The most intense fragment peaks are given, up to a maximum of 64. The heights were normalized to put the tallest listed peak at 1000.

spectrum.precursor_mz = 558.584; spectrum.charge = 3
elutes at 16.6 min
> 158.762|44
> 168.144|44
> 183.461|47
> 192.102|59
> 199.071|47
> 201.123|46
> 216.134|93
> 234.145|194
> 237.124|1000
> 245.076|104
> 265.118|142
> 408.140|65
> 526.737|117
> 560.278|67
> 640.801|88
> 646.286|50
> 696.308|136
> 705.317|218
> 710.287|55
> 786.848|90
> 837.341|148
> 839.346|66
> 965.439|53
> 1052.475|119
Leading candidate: TYEDISKDDNC[Carbamidomethyl]VSK (confidence 99%)
Modified residues: carbamidomethylation on C11 | Bonds covered: 7 of 13 | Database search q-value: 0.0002 | Residues the ladder does not order: D4-I5, D8-V12, S13-K14
Assigned peaks:
* 237.124 = a2
* 705.317 = y12++
* 234.145 = y2
* 837.341 = y7
* 265.118 = b2
* 696.308 = y12-H2O++
* 1052.475 = y9
* 526.737 = y9++
* 245.076 = int. ED
* 216.134 = y2-H2O
* 786.848 = y13++
* 640.801 = y11++
* 408.140 = int. YED
* 965.439 = y8
* 201.123 = int. IS

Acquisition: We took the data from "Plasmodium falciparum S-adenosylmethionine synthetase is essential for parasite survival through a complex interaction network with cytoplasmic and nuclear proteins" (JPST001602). Conditions of this sample: organism: Plasmodium falciparum; strain: NF54; extract: streptavidin pull-down of biotinylated proteins; method: nanoLC-MS/MS Orbitrap Exploris 480 DDA positive mode. Peptides were produced with trypsin as the protease. Peptide fragmentation: HCD.